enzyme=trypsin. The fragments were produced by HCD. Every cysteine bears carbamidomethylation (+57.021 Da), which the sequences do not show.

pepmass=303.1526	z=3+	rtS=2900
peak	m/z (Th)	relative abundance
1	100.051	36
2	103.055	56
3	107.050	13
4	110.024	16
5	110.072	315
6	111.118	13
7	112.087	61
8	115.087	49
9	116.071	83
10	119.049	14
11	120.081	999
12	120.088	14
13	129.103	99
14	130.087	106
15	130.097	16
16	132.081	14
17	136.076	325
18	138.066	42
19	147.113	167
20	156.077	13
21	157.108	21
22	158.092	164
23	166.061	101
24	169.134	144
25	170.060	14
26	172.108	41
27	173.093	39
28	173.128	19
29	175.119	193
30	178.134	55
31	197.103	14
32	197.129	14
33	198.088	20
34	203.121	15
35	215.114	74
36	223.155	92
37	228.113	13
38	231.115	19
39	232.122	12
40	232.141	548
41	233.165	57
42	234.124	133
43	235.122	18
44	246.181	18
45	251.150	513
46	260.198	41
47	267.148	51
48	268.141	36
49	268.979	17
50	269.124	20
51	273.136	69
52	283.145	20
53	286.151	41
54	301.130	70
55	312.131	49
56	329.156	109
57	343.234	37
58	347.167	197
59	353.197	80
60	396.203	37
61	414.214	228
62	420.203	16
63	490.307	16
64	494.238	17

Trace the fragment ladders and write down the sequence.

The precursor, m/z 303.1526 with charge state 3+, has neutral mass 906.436 Da.

y ladder (C-terminus first), start = water + proton (19.018):
y1 175.119: +156.101 = R
y2 232.141: +57.022 = G
y3 347.167: +115.026 = possibly D
y4 494.238: +147.071 = F
What remains between the final y ion and the whole peptide (MH+)? 413.21 = a stretch of undetermined residues

b ladder as read from the N-terminus, with a proton (1.007) as the base:
b2 251.150: +250.143 = a gap that fits H + L/I (order open)
b3 414.214: +163.064 = Y

What the steps support is <gap 250.143>YF<gap 115.026>GR; they leave the rest open.

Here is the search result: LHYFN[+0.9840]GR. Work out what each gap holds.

LH weighs 250.143, for the gap of 250.143.
N[+0.9840] weighs 115.027, for the gap of 115.026.
Whole peptide: calculated 906.435 Da, measured 906.436.

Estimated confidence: 0.98
Explained peaks:
175.119: y1
232.141: y2
347.167: y3
494.238: y4
329.156: y5^2
251.150: b2
414.214: b3
157.108: y1-H2O
158.092: y1-NH3
215.114: y2-NH3
396.203: b3-H2O
223.155: a2
273.136: internal-HY-CO
301.130: internal-HY
110.072: H immonium
112.087: R-NH3 immonium
120.081: F immonium
136.076: Y immonium